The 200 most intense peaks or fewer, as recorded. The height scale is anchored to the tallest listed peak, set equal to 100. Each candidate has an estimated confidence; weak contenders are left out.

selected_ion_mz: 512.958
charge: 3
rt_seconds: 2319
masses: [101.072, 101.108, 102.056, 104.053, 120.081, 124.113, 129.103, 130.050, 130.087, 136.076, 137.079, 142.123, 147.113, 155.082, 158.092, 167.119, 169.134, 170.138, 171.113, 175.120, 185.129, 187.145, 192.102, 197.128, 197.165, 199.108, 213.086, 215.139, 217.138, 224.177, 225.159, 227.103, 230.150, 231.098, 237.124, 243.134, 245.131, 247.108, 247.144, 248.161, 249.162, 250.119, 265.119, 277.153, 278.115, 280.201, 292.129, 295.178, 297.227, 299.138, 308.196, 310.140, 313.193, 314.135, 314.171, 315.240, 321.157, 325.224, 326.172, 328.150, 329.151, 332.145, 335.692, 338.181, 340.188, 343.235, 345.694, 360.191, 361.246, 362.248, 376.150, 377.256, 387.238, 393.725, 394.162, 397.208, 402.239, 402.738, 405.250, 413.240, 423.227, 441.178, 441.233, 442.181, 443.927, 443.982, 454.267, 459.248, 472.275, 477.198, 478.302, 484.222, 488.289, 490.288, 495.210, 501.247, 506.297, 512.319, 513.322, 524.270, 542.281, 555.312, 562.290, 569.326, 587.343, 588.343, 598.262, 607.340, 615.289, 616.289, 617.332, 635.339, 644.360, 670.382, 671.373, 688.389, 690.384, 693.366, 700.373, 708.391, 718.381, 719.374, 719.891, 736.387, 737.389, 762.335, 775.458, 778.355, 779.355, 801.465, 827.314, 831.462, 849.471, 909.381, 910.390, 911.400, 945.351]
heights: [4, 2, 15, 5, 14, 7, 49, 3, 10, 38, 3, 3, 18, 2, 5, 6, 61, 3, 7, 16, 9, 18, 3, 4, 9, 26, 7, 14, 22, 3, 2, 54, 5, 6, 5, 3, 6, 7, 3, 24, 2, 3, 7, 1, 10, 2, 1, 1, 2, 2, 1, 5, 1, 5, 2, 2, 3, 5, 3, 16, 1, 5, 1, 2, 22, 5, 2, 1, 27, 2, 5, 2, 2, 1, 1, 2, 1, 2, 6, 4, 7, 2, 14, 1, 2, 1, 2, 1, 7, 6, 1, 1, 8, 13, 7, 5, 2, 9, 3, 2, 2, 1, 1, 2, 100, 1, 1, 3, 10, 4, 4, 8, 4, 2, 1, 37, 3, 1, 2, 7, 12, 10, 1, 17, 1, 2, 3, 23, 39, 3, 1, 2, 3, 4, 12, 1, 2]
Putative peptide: KIYTETITPELTK
ID confidence: 99%
Theoretical neutral mass: 1535.8447 Da; Cleavages seen: 10 of 12; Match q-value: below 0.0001; Protein match: Large ribosomal subunit protein uL5 (rplE, A0AA87TFT1)
What each peak is: 147.113 = y1+, 248.161 = y2+, 361.246 = y3+, 490.288 = y4+, 587.343 = y5+, 688.389 = y6+, 801.465 = y7+, 405.250 = b3+, 506.297 = b4+, 635.339 = b5+, 736.387 = b6+, 849.471 = b7+, 129.103 = y1-H2O+, 130.087 = y1-NH3+, 230.150 = y2-H2O+, 343.235 = y3-H2O+, 472.275 = y4-H2O+, 569.326 = y5-H2O+, 670.382 = y6-H2O+, 335.692 = y6-H2O++, 224.177 = b2-H2O+, 225.159 = b2-NH3+, 387.238 = b3-H2O+, 488.289 = b4-H2O+, 617.332 = b5-H2O+, 718.381 = b6-H2O+, 831.462 = b7-H2O+, 101.108 = a1+, 377.256 = a3+, 478.302 = a4+, 708.391 = a6+, 310.140 = internal-TPE-H2O, 314.135 = internal-TET-H2O, 328.150 = internal-TPE, 332.145 = internal-TET, 340.188 = internal-PEL, 376.150 = internal-YTE-H2O, 394.162 = internal-YTE, 413.240 = internal-TITP, 441.233 = internal-ITPE, 495.210 = internal-YTET, 102.056 = imm. E, 136.076 = imm. Y, 137.079 = imm. Y isotope, 249.162 = y2+ isotope, 329.151 = internal-TPE isotope, 362.248 = y3+ isotope, 588.343 = y5+ isotope, 737.389 = b6+ isotope

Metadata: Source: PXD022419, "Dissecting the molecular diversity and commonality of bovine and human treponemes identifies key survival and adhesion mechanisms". The sample: material: cell pellet. Protease: trypsin. Data acquired on Q Exactive.